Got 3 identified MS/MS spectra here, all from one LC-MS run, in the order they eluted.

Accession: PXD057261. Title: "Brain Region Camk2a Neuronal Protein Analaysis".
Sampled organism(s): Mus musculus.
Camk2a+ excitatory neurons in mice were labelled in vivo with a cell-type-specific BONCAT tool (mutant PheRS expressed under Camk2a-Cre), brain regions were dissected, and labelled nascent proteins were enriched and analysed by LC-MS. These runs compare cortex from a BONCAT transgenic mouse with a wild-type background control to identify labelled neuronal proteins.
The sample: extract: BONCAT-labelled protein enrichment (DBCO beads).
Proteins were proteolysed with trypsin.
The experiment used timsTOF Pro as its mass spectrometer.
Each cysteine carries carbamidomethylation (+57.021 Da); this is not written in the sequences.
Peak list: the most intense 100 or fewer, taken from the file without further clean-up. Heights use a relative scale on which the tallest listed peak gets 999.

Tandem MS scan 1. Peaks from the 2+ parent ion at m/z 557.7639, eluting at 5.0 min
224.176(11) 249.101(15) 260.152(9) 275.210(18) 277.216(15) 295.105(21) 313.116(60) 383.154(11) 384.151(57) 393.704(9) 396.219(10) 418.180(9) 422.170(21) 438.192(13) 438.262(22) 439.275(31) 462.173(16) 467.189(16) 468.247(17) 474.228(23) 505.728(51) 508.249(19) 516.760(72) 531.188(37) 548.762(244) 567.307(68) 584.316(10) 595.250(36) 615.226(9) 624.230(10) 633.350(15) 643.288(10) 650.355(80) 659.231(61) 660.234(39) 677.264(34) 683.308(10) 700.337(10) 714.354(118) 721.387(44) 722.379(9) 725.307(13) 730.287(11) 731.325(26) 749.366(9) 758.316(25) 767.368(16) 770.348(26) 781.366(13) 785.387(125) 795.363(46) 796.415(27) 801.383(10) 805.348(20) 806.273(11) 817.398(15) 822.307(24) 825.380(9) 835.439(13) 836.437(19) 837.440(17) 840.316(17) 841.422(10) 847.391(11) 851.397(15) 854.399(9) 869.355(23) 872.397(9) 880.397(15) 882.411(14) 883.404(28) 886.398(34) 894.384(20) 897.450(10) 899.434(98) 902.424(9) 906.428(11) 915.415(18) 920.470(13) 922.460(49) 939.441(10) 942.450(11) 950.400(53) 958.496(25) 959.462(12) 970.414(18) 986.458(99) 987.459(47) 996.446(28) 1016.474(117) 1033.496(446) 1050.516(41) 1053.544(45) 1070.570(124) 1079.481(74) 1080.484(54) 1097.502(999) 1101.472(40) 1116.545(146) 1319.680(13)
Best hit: QSNAM[Oxidation]EYKK, confident, 99%
Annotated peaks: p-18^2+ (548.762); y6 (785.387); y5 (714.354); y8 (986.458); y7 (899.434); y5-64 (650.355); y4 (567.307); b3-17 (313.116); b4-17 (384.151); b8-18 (950.400); y8-64 (922.460); y8 isotope (987.459); y6-64 (721.387); b5-17 (531.188); b6 (677.264); b7-18 (822.307); y2 (275.210); b7 (840.316); y6-18 (767.368); y7-17 (882.411); y7-64 (835.439)

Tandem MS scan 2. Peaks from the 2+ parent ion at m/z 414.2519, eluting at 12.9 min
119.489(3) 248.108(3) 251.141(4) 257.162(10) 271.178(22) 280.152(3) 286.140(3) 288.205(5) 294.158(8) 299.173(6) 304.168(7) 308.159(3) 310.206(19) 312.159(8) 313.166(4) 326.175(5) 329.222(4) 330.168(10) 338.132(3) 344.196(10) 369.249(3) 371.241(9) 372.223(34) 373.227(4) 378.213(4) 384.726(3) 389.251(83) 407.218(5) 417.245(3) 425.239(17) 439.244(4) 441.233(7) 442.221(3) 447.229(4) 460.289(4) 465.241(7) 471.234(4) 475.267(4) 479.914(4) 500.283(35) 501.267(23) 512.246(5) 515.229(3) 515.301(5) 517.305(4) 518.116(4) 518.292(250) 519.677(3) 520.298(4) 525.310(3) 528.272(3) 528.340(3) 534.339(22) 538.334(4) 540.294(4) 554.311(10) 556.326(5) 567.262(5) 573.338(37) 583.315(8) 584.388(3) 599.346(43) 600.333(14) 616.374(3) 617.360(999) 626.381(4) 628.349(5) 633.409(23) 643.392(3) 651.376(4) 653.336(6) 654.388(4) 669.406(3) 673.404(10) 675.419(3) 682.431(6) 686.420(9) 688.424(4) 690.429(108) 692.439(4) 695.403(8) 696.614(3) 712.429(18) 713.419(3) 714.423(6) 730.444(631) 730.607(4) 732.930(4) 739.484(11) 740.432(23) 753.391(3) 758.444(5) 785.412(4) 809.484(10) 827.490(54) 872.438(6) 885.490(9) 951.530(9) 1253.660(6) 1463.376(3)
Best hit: PLVEKNK, probable, 90%
Annotated peaks: y5 (617.360); y6 (730.444); y4 (518.292); y3 (389.251); y5-18 (599.346); y4-18 (500.283); y3-17 (372.223); y4-17 (501.267); y6-18 (712.429); y5-17 (600.333); y3-18 (371.241); y3-17 isotope (373.227); y4-17^2+ (251.141); y6-17 (713.419)

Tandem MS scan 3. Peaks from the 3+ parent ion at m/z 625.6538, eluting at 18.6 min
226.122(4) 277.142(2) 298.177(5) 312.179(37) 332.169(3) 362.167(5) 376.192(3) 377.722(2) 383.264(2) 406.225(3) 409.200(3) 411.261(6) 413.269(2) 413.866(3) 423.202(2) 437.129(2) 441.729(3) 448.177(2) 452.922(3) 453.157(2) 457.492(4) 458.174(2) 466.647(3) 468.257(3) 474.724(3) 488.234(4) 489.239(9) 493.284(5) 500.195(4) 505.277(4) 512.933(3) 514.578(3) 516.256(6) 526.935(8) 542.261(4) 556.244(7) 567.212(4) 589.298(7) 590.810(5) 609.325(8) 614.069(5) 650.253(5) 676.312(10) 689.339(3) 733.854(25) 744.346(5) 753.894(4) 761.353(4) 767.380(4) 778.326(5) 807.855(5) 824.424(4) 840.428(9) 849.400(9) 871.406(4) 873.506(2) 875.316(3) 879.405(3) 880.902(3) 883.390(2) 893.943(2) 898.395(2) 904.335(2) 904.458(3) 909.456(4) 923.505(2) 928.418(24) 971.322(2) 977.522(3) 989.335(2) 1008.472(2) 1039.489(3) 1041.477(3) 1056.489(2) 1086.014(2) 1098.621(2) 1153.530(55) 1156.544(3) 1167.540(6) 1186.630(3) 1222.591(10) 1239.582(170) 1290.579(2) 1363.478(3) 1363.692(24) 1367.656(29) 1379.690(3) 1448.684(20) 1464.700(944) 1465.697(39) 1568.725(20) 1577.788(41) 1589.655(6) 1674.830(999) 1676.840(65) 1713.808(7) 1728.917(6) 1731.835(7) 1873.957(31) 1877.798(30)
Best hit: SIPIPQPFRPADEDHR, probable, 90%
Annotated peaks: y14 (1674.830); y12 (1464.700); y10 (1239.582); y13 (1577.788); y12 isotope (1465.697); y2 (312.179); y11 (1367.656); y8-18^2+ (489.239); y4 (556.244); b4 (411.261); b3 (298.177); y3-18 (409.200); a4 (383.264)